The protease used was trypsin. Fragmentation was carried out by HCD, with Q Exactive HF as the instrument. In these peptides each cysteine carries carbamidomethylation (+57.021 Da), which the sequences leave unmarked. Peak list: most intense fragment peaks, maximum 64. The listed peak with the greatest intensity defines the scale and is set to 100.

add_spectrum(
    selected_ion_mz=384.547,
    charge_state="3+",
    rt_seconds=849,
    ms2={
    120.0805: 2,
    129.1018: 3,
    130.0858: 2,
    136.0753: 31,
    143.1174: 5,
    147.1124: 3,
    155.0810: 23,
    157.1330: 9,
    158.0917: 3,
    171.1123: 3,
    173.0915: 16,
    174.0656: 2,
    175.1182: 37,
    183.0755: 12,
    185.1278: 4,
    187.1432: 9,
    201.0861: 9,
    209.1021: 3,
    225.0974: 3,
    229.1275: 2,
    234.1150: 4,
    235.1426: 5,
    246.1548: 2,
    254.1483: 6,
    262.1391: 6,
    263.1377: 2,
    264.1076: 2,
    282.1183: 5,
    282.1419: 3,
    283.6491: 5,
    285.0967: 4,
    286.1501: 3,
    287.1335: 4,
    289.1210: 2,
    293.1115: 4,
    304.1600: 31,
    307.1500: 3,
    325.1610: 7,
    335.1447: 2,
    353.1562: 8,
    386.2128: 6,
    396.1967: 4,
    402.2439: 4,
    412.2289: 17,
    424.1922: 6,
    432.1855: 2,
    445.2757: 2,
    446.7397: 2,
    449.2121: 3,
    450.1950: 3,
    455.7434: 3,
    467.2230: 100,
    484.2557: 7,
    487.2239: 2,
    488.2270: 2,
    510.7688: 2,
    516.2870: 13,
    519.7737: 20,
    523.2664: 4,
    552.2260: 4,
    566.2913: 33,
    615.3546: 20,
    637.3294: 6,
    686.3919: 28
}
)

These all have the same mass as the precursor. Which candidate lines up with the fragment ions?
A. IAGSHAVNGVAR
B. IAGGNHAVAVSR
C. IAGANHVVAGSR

A, which is IAGSHAVNGVAR. The b and y ions that match come to 11 for A, 5 for B and 5 for C.

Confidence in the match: almost certain, 99%
Peak identities: y1 = 175.1182 | y2 = 246.1548 | y4 = 402.2439 | y5 = 516.2870 | y6 = 615.3546 | y7 = 686.3919 | y8^2 = 412.2289 | y9^2 = 455.7434 | y10^2 = 484.2557 | y11^2 = 519.7737 | b2 = 185.1278 | y1-NH3 = 158.0917 | y2-NH3 = 229.1275 | y9-H2O^2 = 446.7397 | y11-H2O^2 = 510.7688 | a2 = 157.1330 | int GSH-H2O = 264.1076 | int GSH = 282.1183 | int AGSH = 353.1562